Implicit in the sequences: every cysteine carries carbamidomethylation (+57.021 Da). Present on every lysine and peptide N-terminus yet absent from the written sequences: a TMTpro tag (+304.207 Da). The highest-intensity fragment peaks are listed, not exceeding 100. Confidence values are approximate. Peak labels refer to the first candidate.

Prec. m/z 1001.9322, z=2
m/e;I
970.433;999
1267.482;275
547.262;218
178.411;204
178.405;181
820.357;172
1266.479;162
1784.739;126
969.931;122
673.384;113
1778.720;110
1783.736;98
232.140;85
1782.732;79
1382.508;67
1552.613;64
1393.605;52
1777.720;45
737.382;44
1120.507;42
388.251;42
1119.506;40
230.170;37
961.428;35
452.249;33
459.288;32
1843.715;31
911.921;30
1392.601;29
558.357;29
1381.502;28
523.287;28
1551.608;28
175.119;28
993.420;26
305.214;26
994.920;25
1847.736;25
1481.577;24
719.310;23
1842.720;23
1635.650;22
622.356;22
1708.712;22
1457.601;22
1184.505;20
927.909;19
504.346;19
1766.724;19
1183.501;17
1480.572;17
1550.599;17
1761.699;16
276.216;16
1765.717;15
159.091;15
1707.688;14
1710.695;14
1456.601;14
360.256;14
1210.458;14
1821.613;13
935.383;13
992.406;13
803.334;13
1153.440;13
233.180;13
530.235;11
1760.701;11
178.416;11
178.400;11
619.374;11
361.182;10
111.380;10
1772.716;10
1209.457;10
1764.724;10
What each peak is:
175.119	y1
232.140	y2
361.182	y3
547.262	y4
719.310	y6
820.357	y7
935.383	y8
992.406	y9
1209.457	y11
1266.479	y12
1381.502	y13
1480.572	y14
1551.608	y15
452.249	b1
523.287	b2
622.356	b3
737.382	b4
1183.501	b9
1456.601	b12
530.235	y4-NH3
803.334	y7-NH3
459.288	b2-CH4SO
558.357	b3-CH4SO
673.384	b4-CH4SO
1119.506	b9-CH4SO
1392.601	b12-CH4SO
969.931	precursor-CH4SO(2+)
993.420	precursor-NH3(2+)
159.091	W immonium
305.214	tag ion
1120.507	b9-CH4SO iso1
1184.505	b9 iso1
1210.458	y11 iso1
1457.601	b12 iso1
1481.577	y14 iso1
Best match: M(ox)AVDGGCGDTGDWEGR
Certainty: confident, 99%
Runners-up: none
Mods: oxidation on M1
Elemental formula: C74[13C]7H124N22[15N]2O31S2
Calculated monoisotopic mass: 2001.8481 Da
Protein: NEDD8-activating enzyme E1 catalytic subunit (UBA3, Q8TBC4)
Protein's organism: Homo sapiens
Measured neutral mass: 2001.850 Da
Residues the ladder does not order: G6-C7, G11-D12

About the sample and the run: Origin (species): Homo sapiens. Recorded for this sample: strain: HCT116; material: cell lysate; extract: soluble fraction after 48-58 °C heat gradient; multiplexed treatments: water control, O-acetyl-ADP-ribose, ADP-ribose, nicotinamide, NAD, AMP (1 mM each). Digestion of the proteins employed trypsin. Spectra from Orbitrap Fusion Lumos, fragmentation method HCD.